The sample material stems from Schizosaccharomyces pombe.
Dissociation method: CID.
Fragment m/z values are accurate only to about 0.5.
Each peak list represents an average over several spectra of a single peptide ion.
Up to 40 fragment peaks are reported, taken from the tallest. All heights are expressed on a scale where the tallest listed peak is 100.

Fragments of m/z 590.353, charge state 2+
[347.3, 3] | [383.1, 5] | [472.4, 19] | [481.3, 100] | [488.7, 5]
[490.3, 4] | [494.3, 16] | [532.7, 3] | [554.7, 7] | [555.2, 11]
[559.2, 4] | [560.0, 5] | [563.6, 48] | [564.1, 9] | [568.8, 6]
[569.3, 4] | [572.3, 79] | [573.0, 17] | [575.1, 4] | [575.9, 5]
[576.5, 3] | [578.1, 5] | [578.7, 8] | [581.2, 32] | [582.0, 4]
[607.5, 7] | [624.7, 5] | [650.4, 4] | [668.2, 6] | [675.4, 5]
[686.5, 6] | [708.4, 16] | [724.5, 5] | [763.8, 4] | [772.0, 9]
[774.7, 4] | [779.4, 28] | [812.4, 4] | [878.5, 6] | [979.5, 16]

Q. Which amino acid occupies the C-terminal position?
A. Lysine (K)

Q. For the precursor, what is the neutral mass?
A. Neutral mass: 1178.691 Da; formula: (m/z − 1.00728) × 2.

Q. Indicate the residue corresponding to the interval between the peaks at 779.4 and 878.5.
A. The gap comes to 99.1. The residue that fits is valine (V), residue mass 99.1.

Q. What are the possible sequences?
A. ISTVATLFISK [99%]

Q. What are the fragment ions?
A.
347.3: y3+
383.1: b4-H2O+
472.4: b5+
481.3: y9-H2O++
490.3: y9++
494.3: y4+
555.2: b6-H2O+
573.0: b6+
581.2: precursor-H2O++
607.5: y5+
686.5: b7+
708.4: y6+
779.4: y7+
878.5: y8+
979.5: y9+

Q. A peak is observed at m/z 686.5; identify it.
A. m/z 686.5 is identified as b7+, representing the first 7 residues (ISTVATL), charge 1+.

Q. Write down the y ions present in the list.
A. y3, y4, y5, y6, y7, y8 and y9.

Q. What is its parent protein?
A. Uncharacterized protein C23H4.16c (SPAC23H4.16c, O13957), residues 274 to 284.

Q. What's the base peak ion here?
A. What appears at m/z 481.3 is y9-H2O++, namely the last 9 residues (TVATLFISK), charge 2+ after loss of water.